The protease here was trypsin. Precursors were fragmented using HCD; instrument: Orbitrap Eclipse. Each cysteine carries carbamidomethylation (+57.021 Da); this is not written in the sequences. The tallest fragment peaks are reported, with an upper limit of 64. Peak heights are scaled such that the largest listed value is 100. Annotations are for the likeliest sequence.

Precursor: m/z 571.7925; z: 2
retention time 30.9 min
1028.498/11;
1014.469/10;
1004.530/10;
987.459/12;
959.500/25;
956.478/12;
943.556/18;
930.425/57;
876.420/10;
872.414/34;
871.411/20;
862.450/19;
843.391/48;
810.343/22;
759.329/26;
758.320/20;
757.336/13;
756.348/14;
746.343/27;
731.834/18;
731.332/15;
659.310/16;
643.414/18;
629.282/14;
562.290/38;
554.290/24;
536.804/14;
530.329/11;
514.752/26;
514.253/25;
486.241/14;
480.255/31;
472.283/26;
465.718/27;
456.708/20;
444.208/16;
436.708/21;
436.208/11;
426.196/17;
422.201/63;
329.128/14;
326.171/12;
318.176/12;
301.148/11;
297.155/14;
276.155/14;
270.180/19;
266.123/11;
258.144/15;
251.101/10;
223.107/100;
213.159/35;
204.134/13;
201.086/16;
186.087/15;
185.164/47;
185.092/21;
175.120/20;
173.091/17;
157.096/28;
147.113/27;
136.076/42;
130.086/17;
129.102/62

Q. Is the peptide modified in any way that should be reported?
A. No modifications to list.

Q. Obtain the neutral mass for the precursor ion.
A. Using (m/z − 1.00728) × 2, the mass is 1141.570 Da.

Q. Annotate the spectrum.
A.
* 175.120 = y1+
* 659.310 = y6+
* 746.343 = y7+
* 843.391 = y8+
* 422.201 = y8++
* 930.425 = y9+
* 465.718 = y9++
* 213.159 = b2+
* 456.708 = y9-H2O++
* 185.164 = a2+

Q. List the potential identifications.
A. VLSPSGSNPER [0.99]

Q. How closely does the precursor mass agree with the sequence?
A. The error is -2.0 ppm, given a calculated m/z of 571.7937.

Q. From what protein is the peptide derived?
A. Peroxiredoxin-like 2C isoform X2 (Prxl2c, A0A9J7FS83), residues 16 to 26.

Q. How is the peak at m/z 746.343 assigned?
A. The peak at m/z 746.343 is assigned to y7+, which represents the last 7 residues (SGSNPER), charge 1+.

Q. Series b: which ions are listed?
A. b2.